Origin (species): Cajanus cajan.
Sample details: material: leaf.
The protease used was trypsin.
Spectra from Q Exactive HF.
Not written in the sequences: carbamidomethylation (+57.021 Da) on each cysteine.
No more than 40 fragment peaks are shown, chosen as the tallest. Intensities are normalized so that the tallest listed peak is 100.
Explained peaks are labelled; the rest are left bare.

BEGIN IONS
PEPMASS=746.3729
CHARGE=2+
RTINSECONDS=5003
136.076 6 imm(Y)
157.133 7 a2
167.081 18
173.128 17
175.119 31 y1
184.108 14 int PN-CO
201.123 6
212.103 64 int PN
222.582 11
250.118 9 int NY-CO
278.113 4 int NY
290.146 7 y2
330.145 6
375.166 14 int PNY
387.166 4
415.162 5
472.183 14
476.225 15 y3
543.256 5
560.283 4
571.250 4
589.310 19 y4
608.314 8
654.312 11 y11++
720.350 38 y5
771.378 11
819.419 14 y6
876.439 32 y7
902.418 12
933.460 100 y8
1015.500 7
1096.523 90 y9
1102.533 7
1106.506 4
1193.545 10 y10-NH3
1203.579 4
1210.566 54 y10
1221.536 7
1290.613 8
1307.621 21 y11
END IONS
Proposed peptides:
1. LAPNYGGVMLWDR [confident]
Mods: none; Chemical formula: C68H102N18O18S; Calculated monoisotopic mass: 1490.7340 Da; Precursor mass error: -1.9 ppm; Share of listed intensity explained: 77%; Bonds covered: 11 of 12; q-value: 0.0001; Source protein: chitinase (KK1_041081, A0A151R5B0); Position in protein: 237-249; Organism: Cajanus cajan; Observed mass: 1490.731 Da; Residues whose order the peaks leave open: L1-A2